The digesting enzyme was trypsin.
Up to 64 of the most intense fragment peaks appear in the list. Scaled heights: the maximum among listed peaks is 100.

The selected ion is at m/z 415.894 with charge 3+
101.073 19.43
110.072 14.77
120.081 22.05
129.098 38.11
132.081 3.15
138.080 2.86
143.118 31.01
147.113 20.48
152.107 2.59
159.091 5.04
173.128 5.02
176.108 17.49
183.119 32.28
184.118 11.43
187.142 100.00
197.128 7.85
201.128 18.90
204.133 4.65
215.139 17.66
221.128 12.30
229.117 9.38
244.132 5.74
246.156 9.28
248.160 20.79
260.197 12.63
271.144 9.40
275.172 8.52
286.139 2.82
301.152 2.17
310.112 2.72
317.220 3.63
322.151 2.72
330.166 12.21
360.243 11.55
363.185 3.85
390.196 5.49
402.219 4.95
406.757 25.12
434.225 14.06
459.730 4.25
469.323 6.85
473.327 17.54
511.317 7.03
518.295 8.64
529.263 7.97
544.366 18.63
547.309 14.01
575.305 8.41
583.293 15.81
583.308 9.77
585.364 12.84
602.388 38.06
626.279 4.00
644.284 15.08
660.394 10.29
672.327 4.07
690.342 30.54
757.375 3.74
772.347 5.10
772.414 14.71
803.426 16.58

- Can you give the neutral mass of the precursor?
  1244.660 Da, found by subtracting 1.00728 from the m/z and multiplying the difference by 3.

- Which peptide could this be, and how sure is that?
  ITIDLGDKDQK [0.99]

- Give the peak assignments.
  147.113 is y1; 187.142 is a2; 197.128 is b2-H2O; 215.139 is b2; 275.172 is y2; 286.139 is int. DLG; 301.152 is int. GDK; 330.166 is int. TID; 390.196 is y3; 402.219 is y7²⁺; 459.730 is y8²⁺; 518.295 is y4; 672.327 is y6-H2O; 690.342 is y6; 803.426 is y7